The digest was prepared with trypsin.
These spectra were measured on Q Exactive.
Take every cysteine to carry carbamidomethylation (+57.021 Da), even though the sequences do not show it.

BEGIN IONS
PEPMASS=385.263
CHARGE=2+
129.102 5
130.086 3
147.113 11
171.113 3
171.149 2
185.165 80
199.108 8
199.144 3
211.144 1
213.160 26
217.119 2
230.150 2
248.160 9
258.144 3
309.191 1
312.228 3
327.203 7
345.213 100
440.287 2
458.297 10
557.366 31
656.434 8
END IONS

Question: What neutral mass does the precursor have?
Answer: 768.511 Da, which is the difference m/z − 1.00728 multiplied by 2.

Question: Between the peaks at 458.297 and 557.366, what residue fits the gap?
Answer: gap=99.069; residue=valine (V); residue mass=99.068

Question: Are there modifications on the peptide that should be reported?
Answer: None to report.

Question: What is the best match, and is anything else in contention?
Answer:
1) LVVIPTK, firm, 99%

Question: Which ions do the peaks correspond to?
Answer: 345.213 y3 | 185.165 a2 | 557.366 y5 | 213.160 b2 | 147.113 y1 | 458.297 y4 | 248.160 y2 | 199.108 internal PT | 656.434 y6 | 327.203 y3-H2O | 129.102 y1-H2O | 312.228 b3 | 171.113 internal PT-CO | 130.086 y1-NH3 | 199.144 internal VV | 230.150 y2-H2O | 171.149 internal VV-CO | 440.287 y4-H2O | 211.144 internal IP

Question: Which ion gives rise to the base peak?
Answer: The signal at m/z 345.213 corresponds to y3, namely the last 3 residues (PTK), charge 1+.

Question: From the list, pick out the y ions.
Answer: y1, y2, y3, y4, y5 and y6.